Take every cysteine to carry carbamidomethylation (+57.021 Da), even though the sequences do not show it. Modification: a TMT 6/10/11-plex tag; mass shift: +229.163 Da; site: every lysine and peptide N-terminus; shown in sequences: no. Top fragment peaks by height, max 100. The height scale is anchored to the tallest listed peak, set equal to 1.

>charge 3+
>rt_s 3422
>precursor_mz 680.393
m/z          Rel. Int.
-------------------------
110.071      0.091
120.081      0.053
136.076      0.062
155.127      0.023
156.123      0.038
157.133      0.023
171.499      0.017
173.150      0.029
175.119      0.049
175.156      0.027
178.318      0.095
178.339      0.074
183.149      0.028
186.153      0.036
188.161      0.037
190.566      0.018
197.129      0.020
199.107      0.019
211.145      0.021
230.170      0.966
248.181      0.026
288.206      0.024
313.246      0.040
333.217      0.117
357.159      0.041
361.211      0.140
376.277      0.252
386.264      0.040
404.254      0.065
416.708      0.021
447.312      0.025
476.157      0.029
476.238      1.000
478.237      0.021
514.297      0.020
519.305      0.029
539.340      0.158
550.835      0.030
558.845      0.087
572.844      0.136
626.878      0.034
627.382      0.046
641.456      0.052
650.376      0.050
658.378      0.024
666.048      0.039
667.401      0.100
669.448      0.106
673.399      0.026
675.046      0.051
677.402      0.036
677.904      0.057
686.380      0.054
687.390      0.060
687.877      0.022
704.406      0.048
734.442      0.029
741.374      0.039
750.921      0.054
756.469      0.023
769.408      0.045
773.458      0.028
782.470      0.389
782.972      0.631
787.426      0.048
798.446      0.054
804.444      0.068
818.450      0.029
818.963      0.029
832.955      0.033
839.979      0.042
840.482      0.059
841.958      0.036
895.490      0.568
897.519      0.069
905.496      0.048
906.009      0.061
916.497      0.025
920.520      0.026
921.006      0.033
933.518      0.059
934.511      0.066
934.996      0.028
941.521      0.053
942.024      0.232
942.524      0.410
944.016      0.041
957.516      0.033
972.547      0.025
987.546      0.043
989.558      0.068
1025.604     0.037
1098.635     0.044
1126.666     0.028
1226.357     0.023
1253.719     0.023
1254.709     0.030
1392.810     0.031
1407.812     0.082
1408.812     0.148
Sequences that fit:
  MDPLTKPMQYK (prob. 0.99)
PTMs: only the fixed ones | Theoretical neutral mass: 2038.1564 Da | Share of listed intensity explained: 60% | Bond coverage: 9 of 10 | Protein match: Ubiquitin carboxyl-terminal hydrolase 15 (USP15, Q9Y4E8) | Protein positions: 483-493 | Species: Homo sapiens | Neutral mass: 2038.157 Da | Stretches of unproven order: P3-L4
Ions assigned: 476.238 (b2), 230.170 (cleaved tag), 782.972 (y9++ isotope), 895.490 (y5), 782.470 (y9++), 376.277 (y1), 539.340 (y2), 361.211 (b1), 572.844 (b6++), 333.217 (a1), 669.448 (int PLTK), 667.401 (y3), 136.076 (imm Y), 840.482 (y10++ isotope), 677.904 (y7++ isotope), 686.380 (b4), 750.921 (b9++), 798.446 (y4), 650.376 (y3-NH3), 787.426 (b5), 627.382 (y6++ isotope), 769.408 (b5-H2O), 839.979 (y10++), 357.159 (int PMQ), 677.402 (y7++), 626.878 (y6++), 1126.666 (b6-H2O), 658.378 (a4)

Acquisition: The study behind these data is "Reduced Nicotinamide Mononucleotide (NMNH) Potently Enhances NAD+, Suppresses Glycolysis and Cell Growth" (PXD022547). Sample origin: Homo sapiens. Recorded for this sample: material: cultured cells. For digestion, trypsin was used. Instrument: Orbitrap Fusion Lumos, HCD.